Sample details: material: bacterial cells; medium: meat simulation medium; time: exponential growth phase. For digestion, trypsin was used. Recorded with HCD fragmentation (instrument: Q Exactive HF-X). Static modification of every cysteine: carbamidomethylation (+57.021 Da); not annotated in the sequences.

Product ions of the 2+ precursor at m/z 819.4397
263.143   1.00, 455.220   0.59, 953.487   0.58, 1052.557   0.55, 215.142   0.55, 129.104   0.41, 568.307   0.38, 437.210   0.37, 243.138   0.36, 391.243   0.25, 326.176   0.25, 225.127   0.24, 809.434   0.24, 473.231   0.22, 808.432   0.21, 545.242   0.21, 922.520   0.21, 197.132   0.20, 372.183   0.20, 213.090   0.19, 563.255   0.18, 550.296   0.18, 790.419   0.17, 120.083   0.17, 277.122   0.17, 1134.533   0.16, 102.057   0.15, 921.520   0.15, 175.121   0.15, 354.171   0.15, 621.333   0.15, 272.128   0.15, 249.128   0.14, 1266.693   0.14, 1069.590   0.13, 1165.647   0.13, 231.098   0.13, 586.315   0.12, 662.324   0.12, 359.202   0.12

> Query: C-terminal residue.
Phenylalanine, symbol F.

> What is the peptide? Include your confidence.
ELETIVGFQTEKPF
How sure: secure, 99%

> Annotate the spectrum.
263.143 [y2], 391.243 [y3], 621.333 [y5], 953.487 [y8], 1052.557 [y9], 1165.647 [y10], 1266.693 [y11], 243.138 [b2], 372.183 [b3], 473.231 [b4], 586.315 [b5], 225.127 [b2-H2O], 354.171 [b3-H2O], 455.220 [b4-H2O], 568.307 [b5-H2O], 102.057 [a1], 215.142 [a2], 120.083 [imm. F]

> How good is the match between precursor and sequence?
A theoretical m/z of 819.4247 puts the error at +18.3 ppm.